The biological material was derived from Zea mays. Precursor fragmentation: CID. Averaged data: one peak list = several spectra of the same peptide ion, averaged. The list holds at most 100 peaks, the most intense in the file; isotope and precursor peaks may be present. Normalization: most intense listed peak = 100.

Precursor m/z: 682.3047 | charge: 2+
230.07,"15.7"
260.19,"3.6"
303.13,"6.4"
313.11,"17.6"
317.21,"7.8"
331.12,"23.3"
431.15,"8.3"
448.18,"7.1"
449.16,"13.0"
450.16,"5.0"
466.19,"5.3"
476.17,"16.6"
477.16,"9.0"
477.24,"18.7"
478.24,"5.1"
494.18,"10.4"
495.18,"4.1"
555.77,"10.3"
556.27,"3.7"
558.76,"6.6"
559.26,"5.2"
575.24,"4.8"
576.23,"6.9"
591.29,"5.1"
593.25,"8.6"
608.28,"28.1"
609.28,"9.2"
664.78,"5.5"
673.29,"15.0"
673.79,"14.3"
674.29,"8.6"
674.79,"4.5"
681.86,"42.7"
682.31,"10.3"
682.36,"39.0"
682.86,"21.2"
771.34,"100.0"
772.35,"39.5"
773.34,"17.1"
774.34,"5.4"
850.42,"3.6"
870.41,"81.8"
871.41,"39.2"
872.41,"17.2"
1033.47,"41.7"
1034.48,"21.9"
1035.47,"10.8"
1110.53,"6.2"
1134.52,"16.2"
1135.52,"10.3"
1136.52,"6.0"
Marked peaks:
y2 +LK: 260.19
y3 +G: 317.21
y4 +C[Carbamidomethyl]: 477.24
y5 +M: 608.28
y6 +Y: 771.34
y7 +V: 870.41
y8 +Y: 1033.47
y9 +T: 1134.52
b2 +DN: 230.07
b3 +T: 331.12
b4 +Y: 494.18
b5 +V: 593.25
y9-H2O²⁺: 558.76
b3-H2O: 313.11
b4-H2O: 476.17
b4-NH3: 477.16
b5-H2O: 575.24
b5-NH3: 576.23
a3: 303.13
a4: 466.19
precursor-H2O²⁺: 673.29
y4 isotope: 478.24
b4 isotope: 495.18
y9-H2O²⁺ isotope: 559.26
y5 isotope: 609.28
precursor-H2O²⁺ isotope: 673.79
precursor-H2O²⁺ 2nd isotope: 674.29
precursor-H2O²⁺ 3rd isotope: 674.79
y6 isotope: 772.35
y6 2nd isotope: 773.34
y6 3rd isotope: 774.34
y7 isotope: 871.41
y7 2nd isotope: 872.41
y8 isotope: 1034.48
y8 2nd isotope: 1035.47
y9 isotope: 1135.52
y9 2nd isotope: 1136.52
Shortlist: {"DNTYVYMC[Carbamidomethyl]GLK": 0.99}
Modified residues: carbamidomethylation on C8
Monoisotopic mass: 1362.5948 Da
Intensity explained: 79%
Order not shown by the fragments: D1-N2, L10-K11